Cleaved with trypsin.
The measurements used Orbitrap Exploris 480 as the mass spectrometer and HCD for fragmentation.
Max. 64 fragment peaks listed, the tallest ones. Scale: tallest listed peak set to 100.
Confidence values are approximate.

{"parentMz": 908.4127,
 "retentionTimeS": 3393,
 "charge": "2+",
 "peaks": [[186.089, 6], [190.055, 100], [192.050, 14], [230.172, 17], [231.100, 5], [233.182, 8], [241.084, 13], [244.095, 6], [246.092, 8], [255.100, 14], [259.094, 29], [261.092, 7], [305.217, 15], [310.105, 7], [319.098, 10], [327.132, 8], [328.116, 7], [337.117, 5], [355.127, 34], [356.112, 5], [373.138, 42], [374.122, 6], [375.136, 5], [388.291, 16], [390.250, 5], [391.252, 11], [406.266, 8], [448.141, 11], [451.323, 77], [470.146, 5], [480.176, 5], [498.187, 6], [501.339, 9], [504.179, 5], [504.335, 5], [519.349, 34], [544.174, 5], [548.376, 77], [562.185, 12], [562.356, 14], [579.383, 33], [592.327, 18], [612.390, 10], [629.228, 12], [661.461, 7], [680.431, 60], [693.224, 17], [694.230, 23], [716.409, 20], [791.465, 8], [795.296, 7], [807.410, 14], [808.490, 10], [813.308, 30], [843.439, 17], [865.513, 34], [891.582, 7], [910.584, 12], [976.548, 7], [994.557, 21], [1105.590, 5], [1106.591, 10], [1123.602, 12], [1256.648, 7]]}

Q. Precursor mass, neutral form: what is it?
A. Subtract 1.00728 from the m/z and multiply the result by 2: 1814.811 Da.

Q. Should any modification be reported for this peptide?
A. The answer is yes: acetylation on the N-terminus, oxidation on M1 and a TMTpro tag on K12.

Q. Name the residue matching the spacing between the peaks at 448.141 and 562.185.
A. A difference of 114.044 is observed; it matches asparagine (N), residue mass 114.043.

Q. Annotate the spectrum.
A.
451.323: y1+
579.383: y2+
680.431: y3+
808.490: y4+
865.513: y5+
994.557: y6+
1123.602: y7+
190.055: b1+
319.098: b2+
448.141: b3+
562.185: b4+
693.224: b5+
562.356: y2-NH3+
791.465: y4-NH3+
976.548: y6-H2O+
1105.590: y7-H2O+
255.100: b2-CH4SO+
498.187: b4-CH4SO+
544.174: b4-H2O+
629.228: b5-CH4SO+
186.089: internal GQ
231.100: internal EE-CO
241.084: internal EE-H2O
244.095: internal EN
246.092: internal NM
259.094: internal EE
261.092: internal ME
355.127: internal EEN-H2O
373.138: internal EEN
375.136: internal ENM
504.179: internal EENM
305.217: intact tag

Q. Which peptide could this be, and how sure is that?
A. (ac)-M(ox)EENMEEGQTQK(tmtpro) - 99%

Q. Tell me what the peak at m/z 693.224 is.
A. The identity of the m/z 693.224 peak is b5+: the first 5 residues (MEENM), charge 1+.